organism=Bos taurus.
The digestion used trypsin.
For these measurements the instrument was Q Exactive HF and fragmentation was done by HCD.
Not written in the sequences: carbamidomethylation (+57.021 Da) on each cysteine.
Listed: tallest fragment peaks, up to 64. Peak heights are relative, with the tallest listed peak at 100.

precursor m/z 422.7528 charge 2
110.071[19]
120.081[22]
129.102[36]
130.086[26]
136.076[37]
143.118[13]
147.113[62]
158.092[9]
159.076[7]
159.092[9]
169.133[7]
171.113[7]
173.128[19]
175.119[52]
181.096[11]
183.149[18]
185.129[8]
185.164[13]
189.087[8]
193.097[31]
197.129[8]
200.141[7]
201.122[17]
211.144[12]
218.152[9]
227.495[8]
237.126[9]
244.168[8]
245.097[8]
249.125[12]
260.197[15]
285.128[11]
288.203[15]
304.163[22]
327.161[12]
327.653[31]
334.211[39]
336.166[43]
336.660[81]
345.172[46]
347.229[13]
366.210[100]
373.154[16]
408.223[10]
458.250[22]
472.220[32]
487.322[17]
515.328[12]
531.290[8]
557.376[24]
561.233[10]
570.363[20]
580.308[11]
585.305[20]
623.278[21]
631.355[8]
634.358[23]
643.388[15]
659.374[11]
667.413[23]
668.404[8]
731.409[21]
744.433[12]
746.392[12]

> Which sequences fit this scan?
{"LPM[+15.9949]GAVIK": "secure"}

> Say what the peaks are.
129.102 -> y_1-H2O; 130.086 -> y_1-NH3; 147.113 -> y_1; 183.149 -> a_2; 211.144 -> b_2; 244.168 -> y_5++; 260.197 -> y_2; 334.211 -> y_7-CH4SO++; 366.210 -> y_7++; 373.154 -> internal PM[+15.9949]GA; 472.220 -> internal PM[+15.9949]GAV; 487.322 -> y_5; 570.363 -> y_6-CH4SO; 585.305 -> b_6; 634.358 -> y_6; 667.413 -> y_7-CH4SO; 731.409 -> y_7

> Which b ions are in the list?
b2 and b6.

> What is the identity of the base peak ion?
mz=366.210; ion=y_7++; description=the last 7 residues (PMGAVIK), charge 2+

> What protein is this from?
Amine oxidase [flavin-containing] A (MAOA, P21398), residues 298 to 305.